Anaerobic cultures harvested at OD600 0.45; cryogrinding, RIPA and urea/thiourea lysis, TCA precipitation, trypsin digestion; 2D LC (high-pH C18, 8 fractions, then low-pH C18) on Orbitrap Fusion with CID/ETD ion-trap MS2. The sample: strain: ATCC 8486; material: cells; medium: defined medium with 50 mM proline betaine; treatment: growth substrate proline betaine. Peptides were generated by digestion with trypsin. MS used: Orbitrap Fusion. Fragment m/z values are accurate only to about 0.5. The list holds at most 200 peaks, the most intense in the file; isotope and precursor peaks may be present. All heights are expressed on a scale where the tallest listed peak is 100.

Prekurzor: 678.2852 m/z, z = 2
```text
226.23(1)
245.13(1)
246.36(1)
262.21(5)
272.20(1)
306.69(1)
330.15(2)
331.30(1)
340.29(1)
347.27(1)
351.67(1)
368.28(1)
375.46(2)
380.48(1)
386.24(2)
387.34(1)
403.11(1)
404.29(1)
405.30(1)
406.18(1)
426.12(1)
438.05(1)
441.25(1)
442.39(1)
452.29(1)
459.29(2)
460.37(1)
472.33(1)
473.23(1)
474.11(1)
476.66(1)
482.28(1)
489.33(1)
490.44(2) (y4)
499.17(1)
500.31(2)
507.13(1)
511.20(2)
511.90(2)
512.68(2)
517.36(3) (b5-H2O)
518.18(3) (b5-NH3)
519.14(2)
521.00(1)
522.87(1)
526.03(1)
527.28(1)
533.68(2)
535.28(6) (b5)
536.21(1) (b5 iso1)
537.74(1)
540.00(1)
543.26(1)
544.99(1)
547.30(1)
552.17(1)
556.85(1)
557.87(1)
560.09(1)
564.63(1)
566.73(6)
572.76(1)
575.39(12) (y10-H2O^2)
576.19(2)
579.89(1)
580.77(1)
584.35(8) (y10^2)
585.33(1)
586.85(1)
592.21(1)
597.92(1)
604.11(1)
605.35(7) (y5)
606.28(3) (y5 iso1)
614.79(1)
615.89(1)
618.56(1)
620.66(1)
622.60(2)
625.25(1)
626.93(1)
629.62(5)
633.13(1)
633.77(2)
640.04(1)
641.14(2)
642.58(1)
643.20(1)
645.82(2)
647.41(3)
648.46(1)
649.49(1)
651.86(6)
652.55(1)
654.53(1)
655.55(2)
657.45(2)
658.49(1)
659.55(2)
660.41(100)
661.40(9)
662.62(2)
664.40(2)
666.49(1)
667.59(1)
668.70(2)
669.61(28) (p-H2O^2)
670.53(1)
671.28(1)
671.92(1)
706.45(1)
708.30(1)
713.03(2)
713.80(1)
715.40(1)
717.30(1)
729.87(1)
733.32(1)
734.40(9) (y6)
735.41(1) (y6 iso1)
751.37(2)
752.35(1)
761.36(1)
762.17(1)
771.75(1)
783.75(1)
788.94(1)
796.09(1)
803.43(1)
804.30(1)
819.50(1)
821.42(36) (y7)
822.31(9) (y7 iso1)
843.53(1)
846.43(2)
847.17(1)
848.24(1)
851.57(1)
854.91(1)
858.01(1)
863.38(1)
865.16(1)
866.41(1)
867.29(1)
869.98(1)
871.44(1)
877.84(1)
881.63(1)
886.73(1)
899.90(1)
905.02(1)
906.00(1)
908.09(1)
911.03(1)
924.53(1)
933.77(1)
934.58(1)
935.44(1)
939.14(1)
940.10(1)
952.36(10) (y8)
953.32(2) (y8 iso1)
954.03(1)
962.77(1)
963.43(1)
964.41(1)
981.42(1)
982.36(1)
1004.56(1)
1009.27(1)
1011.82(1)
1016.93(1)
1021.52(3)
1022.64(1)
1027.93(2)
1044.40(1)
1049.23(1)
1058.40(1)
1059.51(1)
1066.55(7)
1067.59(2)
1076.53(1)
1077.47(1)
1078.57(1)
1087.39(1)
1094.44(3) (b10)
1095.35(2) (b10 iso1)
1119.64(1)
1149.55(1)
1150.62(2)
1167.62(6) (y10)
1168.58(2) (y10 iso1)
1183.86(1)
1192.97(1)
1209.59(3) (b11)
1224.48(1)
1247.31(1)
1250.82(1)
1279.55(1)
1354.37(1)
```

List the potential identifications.
#1 STTNMSEDDIDK	confident, 99%

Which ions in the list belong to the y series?
y4, y5, y6, y7, y8 and y10.

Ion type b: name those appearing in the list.
b5, b10 and b11.

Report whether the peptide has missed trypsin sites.
Zero missed sites.

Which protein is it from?
Chaperone protein DnaK (dnaK, A0AAC9QTZ0), residues 476 to 487.